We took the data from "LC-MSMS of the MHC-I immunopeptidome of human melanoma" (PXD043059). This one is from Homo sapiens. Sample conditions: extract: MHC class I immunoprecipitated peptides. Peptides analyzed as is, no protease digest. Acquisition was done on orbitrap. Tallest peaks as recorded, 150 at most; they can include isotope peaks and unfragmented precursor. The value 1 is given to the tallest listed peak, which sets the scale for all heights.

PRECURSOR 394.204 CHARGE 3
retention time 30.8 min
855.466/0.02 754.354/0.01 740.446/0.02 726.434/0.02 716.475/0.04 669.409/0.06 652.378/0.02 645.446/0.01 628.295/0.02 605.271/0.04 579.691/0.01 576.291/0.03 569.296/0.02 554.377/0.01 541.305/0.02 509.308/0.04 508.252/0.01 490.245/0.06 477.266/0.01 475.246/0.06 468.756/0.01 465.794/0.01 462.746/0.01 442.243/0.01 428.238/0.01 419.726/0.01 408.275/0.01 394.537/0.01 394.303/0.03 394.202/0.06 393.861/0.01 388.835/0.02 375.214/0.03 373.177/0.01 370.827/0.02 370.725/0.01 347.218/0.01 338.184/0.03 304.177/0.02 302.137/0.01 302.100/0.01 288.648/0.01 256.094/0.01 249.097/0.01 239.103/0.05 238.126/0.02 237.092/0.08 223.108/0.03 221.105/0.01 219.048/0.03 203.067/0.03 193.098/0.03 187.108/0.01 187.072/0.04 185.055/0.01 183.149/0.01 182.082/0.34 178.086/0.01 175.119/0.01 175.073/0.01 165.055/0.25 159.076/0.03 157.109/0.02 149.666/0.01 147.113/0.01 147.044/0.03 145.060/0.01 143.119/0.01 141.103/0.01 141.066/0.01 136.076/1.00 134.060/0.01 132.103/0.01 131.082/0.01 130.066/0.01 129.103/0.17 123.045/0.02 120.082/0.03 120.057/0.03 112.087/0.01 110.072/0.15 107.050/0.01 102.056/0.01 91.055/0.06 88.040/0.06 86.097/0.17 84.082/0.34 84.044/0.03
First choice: KVRAVDADSGY - 99%
PTMs: none; Elemental formula: C50H81N15O18; Explained intensity: 54%; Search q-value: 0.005
Annotated peaks: 84.082 K-NH3 immonium, 88.040 D immonium, 112.087 R-NH3 immonium, 136.076 Y immonium, 145.060 int. SG, 159.076 int. DA-CO, 175.073 int. DS-CO, 182.082 y1, 185.055 int. DS-H2O, 187.072 int. DA, 203.067 int. DS, 239.103 y2, 302.100 int. DAD, 370.725 b7++, 394.202 p+++, 394.537 p+++ 13C, 419.726 b8-NH3++, 428.238 b8++, 442.243 int. RAVD, 462.746 b9-H2O++, 554.377 b5, 652.378 b6-NH3, 669.409 b6, 740.446 b7, 855.466 b8